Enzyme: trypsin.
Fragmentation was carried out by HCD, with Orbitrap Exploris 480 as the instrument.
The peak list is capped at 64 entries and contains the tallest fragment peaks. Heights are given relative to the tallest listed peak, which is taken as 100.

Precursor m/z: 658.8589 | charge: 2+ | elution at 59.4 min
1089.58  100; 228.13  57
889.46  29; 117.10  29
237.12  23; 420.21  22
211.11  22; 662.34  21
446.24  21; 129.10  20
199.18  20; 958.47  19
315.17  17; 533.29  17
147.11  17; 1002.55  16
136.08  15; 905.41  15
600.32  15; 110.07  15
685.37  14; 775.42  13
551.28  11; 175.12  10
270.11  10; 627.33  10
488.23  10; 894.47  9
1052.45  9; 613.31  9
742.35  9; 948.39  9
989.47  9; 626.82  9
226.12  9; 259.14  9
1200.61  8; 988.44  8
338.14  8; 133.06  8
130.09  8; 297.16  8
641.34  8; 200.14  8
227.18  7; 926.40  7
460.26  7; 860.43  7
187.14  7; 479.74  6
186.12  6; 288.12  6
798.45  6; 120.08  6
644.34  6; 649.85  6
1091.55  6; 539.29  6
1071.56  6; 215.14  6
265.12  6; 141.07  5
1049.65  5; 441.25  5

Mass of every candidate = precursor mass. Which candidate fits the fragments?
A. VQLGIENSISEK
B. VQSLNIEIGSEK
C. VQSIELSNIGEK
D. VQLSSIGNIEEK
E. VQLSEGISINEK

B fits best. Per candidate, the matched b and y ions number 3 for A, 10 for B, 6 for C, 4 for D and 4 for E.

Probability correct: 99%
Assignments: 129.10 = y1-H2O, 130.09 = y1-NH3, 147.11 = y1, 200.14 = a2, 211.11 = b2-NH3, 228.13 = b2, 297.16 = b3-H2O, 315.17 = b3, 420.21 = y4, 533.29 = y5, 600.32 = y11-H2O++, 649.85 = precursor-H2O++, 662.34 = y6, 775.42 = y7, 889.46 = y8, 1002.55 = y9, 1071.56 = y10-H2O, 1089.58 = y10, 1200.61 = y11-NH3